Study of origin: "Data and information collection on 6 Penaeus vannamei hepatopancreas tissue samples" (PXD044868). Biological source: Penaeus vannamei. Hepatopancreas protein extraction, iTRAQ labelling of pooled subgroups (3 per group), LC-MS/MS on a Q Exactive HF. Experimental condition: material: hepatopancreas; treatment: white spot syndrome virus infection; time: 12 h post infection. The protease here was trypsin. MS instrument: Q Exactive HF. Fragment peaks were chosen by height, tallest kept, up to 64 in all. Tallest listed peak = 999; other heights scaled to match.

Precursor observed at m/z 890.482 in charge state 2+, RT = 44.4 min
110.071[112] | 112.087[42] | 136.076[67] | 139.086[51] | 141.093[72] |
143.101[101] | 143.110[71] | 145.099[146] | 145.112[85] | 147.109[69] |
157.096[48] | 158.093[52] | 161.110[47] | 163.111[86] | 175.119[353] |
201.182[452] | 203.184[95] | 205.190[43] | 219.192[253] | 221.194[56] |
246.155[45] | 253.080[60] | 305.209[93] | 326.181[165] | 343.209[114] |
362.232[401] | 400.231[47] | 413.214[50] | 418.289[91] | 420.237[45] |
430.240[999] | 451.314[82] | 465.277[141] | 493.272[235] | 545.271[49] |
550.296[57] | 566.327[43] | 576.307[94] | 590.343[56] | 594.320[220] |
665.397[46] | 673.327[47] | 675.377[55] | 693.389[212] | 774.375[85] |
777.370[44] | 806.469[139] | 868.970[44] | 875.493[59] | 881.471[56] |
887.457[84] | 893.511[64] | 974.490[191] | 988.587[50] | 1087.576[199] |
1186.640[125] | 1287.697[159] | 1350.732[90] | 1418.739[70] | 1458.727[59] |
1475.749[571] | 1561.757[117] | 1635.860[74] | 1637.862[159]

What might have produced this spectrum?
[iTRAQ8plex]-GMTVLSLTQDSPAR, confident

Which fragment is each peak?
y1 (175.119) | y2 (246.155) | y3 (343.209) | y4 (430.240) | y5 (545.271) | y6 (673.327) | y7 (774.375) | y8 (887.457) | y9 (974.490) | y10 (1087.576) | y11 (1186.640) | y12 (1287.697) | y13 (1418.739) | b1 (362.232) | b2 (493.272) | b3 (594.320) | b4 (693.389) | b5 (806.469) | b6 (893.511) | b10 (1350.732) | y1-NH3 (158.093) | y3-NH3 (326.181) | y4-NH3 (413.214) | b3-H2O (576.307) | b4-H2O (675.377) | b6-H2O (875.493) | b7-H2O (988.587) | a2 (465.277) | a3 (566.327) | a4 (665.397) | p-H2O++ (881.471) | immonium R-NH3 (112.087)

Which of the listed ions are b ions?
b1, b2, b3, b4, b5, b6 and b10.

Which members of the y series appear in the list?
y1, y2, y3, y4, y5, y6, y7, y8, y9, y10, y11, y12 and y13.

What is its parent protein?
Membrane-bound transcription factor site-2 protease (C7M84_023711, A0A423U341), residues 223 to 236.